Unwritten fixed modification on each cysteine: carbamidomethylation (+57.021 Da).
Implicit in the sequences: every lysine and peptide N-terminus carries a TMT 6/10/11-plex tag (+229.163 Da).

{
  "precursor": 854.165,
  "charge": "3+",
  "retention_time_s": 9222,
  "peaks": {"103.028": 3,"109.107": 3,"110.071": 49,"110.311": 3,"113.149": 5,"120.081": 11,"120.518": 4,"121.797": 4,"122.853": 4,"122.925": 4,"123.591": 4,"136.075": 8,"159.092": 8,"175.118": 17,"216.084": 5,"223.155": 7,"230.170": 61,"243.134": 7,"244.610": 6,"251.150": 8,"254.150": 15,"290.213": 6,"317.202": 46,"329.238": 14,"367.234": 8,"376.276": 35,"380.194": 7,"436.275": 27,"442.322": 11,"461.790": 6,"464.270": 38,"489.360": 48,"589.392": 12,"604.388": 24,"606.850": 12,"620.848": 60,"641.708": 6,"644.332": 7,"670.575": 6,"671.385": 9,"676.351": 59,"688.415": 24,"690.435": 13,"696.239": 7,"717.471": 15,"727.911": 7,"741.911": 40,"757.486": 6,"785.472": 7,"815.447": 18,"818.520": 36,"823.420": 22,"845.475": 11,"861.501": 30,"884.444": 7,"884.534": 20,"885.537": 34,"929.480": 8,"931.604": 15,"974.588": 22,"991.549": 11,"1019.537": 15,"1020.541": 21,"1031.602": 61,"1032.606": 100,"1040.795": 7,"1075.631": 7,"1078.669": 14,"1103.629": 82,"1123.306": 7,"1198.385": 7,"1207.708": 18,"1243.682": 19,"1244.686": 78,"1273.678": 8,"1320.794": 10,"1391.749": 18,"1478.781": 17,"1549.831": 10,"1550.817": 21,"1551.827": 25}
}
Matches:
1) VLFTGNLEHLEFITLDIK (very strong, 99%)
Modified residues: only the fixed ones | Elemental formula: C115[13C]8H196N24[15N]2O32 | Intensity explained: 41% | Bond coverage: 16 of 17 | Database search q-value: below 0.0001 | Species: Felis catus | Measured neutral mass: 2559.473 Da
Fragment matches: y1 = 376.276 | y2 = 489.360 | y3 = 604.388 | y4 = 717.471 | y5 = 818.520 | y6 = 931.604 | y7 = 1078.669 | y8 = 1207.708 | y9 = 1320.794 | b1 = 329.238 | b2 = 442.322 | b3 = 589.392 | b4 = 690.435 | b6 = 861.501 | b7 = 974.588 | b8 = 1103.629 | b9(2+) = 620.848 | b11(2+) = 741.911 | b12(2+) = 815.447 | a8 = 1075.631 | int(LEH) = 380.194 | Imm-H = 110.071 | Imm-F = 120.081 | intact tag = 230.170

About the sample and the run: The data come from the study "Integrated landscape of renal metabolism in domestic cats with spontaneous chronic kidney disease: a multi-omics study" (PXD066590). Source organism: Felis catus. Experimental condition: material: kidney medulla. Proteolysis was carried out with trypsin. Spectra were acquired on Orbitrap Fusion Lumos.